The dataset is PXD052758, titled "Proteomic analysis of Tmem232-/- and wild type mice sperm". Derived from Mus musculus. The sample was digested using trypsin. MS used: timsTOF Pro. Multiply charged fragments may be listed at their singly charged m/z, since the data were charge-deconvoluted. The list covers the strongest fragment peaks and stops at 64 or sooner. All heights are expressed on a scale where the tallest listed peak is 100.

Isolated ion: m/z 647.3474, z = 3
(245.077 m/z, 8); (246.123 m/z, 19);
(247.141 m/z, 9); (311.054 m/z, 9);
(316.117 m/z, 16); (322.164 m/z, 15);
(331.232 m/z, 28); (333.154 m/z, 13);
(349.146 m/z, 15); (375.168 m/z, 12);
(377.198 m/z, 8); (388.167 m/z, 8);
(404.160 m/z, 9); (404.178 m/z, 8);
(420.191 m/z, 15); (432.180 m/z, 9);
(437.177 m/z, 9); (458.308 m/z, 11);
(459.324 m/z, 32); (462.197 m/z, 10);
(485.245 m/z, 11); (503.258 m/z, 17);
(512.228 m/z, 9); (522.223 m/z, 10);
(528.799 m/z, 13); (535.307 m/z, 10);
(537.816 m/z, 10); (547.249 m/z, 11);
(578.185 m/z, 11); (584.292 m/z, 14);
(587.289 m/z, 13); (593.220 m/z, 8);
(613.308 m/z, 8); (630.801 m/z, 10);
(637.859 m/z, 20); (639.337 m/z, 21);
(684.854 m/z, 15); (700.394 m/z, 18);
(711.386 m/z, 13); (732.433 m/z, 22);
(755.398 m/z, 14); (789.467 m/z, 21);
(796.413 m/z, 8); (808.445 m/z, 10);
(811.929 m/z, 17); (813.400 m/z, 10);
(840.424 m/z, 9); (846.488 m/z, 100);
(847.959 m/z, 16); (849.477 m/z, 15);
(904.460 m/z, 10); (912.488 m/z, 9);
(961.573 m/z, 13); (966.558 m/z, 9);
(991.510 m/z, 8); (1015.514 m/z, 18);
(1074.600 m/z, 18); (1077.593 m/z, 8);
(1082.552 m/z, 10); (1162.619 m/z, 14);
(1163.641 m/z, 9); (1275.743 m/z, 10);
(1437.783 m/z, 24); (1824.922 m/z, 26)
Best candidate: VFANAYLSDLGGC(cam)IKALK [firm]
PTMs: carbamidomethylation on C13 | Elemental formula: C88H142N22O25S | Calculated monoisotopic mass: 1939.0237 Da | Bonds covered: 10 of 17 | Source protein: Aldehyde dehydrogenase 1A1 (Aldh1a1, P24549) | Residues: 114-131 | Organism: Mus musculus
Explained peaks: 331.232 y3; 459.324 y4; 732.433 y6; 789.467 y7; 846.488 y8; 1074.600 y10; 637.859 y12²⁺; 1437.783 y13; 811.929 y15²⁺; 247.141 b2; 503.258 b5; 528.799 y10-H2O²⁺; 912.488 y17-NH3²⁺; 485.245 b5-H2O; 796.413 b15-H2O²⁺; 333.154 FAN internal